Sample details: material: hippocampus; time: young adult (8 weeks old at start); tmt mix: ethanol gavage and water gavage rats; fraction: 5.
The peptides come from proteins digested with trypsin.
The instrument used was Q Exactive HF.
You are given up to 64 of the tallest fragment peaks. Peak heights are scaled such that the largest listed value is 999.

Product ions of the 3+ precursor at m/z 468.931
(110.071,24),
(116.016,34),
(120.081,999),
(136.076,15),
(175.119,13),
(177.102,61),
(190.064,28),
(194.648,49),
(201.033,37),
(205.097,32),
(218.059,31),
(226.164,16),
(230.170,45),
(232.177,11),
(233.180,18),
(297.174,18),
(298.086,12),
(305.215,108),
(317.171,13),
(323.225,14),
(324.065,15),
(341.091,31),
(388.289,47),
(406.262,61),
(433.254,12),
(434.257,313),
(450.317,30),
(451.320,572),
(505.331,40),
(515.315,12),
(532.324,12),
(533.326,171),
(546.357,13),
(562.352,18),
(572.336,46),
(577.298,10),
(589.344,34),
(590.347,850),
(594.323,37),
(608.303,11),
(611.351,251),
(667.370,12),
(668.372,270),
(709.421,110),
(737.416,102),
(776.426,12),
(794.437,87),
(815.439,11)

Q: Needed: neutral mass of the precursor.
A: 1403.771 Da [(m/z − 1.00728) × 3].

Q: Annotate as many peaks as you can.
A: 120.081 Imm-F, 177.102 GF-CO internal, 190.064 GC[Carbamidomethyl]-CO internal, 205.097 GF internal, 218.059 GC[Carbamidomethyl] internal, 226.164 y1++, 305.215 tag ion, 406.262 a1, 434.257 b1, 451.320 y1, 505.331 a2, 515.315 b2-H2O, 533.326 b2, 562.352 a3, 572.336 b3-H2O, 590.347 b3, 594.323 y2-NH3, 611.351 y2, 668.372 y3, 709.421 a4, 737.416 b4, 776.426 b5-H2O, 794.437 b5, 815.439 y4

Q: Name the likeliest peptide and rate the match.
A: [TMTpro]-EVGFGC[Carbamidomethyl]K[TMTpro]
Estimated probability: 99%
Alternative assignments: -

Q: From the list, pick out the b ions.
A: b1, b2, b3, b4 and b5.